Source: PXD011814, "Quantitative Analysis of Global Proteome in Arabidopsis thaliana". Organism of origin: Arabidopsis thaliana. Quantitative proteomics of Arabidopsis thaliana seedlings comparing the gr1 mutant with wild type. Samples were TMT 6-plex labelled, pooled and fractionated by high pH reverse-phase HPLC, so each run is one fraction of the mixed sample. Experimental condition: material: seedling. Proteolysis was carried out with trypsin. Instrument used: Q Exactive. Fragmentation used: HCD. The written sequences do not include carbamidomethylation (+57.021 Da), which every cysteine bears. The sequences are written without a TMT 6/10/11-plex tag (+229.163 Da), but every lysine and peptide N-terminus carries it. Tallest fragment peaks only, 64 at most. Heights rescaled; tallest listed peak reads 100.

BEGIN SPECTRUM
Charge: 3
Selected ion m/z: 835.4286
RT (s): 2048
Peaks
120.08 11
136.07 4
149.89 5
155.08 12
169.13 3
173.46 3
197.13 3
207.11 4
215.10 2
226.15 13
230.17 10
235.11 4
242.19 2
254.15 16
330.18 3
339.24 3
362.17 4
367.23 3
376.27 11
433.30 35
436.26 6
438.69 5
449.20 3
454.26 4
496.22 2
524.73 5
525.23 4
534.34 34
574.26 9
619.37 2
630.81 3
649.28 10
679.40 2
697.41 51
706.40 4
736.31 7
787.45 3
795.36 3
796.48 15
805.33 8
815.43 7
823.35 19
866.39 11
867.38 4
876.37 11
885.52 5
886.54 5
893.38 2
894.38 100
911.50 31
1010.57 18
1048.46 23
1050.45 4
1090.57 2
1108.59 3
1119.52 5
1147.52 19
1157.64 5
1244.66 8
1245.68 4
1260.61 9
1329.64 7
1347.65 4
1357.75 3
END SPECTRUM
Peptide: CGSDSSAPGVLSFVDVYTGK
Certainty: confident, 99%
PTMs: only the fixed ones
Elemental formula: C104[13C]8H176N24[15N]2O36S
Precursor mass error: -1.2 ppm
Bond coverage: 15 of 19
Order taken from the database: C1-D4, P8-G9
Interpreted peaks:
F immonium	120.08
Y immonium	136.07
internal PG	155.08
internal SF-CO	207.11
internal VD	215.10
intact tag	230.17
internal SF	235.11
internal PGV	254.15
internal PGVL	367.23
y1	376.27
y2	433.30
internal SFVD	449.20
internal PGVLS	454.26
y3	534.34
b4	649.28
y4-H2O	679.40
y4	697.41
b5	736.31
y5	796.48
b6-H2O	805.33
b6	823.35
a7	866.39
b7-H2O	876.37
b7	894.38
y6	911.50
y7	1010.57
b9	1048.46
b10	1147.52
y8	1157.64
y9	1244.66
b11	1260.61
b12-H2O	1329.64
b12	1347.65
y10	1357.75